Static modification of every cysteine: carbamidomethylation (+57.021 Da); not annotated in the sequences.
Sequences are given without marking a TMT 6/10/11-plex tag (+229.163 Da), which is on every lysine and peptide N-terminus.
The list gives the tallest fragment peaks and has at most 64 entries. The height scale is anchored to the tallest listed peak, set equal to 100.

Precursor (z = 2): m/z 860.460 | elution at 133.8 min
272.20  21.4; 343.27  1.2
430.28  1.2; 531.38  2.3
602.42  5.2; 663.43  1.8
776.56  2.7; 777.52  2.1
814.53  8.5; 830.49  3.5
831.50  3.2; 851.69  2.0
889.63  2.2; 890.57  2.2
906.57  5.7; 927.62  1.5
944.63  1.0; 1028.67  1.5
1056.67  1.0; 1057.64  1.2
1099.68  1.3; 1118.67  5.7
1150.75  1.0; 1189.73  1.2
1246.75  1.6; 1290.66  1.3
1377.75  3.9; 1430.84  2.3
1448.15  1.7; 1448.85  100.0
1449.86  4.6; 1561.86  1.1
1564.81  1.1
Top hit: LSTAPDLTAFSDPR
Assignment confidence: near certain
Runners-up: nothing close
PTMs: only the fixed ones
Calculated mass: 1718.9042 Da
Bond coverage: 9 of 13
From protein: Runt-related transcription factor 1 (RUNX1, Q01196)
Location: 294-307
Taxon: Homo sapiens
Precursor neutral mass: 1718.905 Da
Residues the ladder does not order: S2-T3, P5-D6, S11-D12, P13-R14
What each peak is:
1448.85  b12
272.20  y2
814.53  b6
1118.67  y10
906.57  y8
602.42  b4
1449.86  b12 iso1
1377.75  y13
776.56  y7-NH3
531.38  b3
1430.84  b12-H2O
889.63  y8-NH3
851.69  prec-H2O^2
1246.75  b10
927.62  b7
1028.67  b8
1099.68  b9
343.27  b1

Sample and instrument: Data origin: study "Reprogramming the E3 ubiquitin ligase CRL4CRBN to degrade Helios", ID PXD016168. The material is from Homo sapiens. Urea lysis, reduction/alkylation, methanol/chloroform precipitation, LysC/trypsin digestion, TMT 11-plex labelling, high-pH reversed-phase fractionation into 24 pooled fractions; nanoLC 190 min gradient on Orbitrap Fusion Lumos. Recorded for this sample: run type: fraction series; strain: Jurkat; material: cells; health: T-cell acute lymphoblastic leukemia cell line; time: 4 hours; tmt channels: vehicle (DMSO) x3, ALV1 1 µM, ALV2 1 µM; fraction: 13. The digesting enzyme was trypsin. Fragmentation: CID; instrument: Orbitrap Fusion Lumos. Fragment m/z values are accurate only to about 0.5.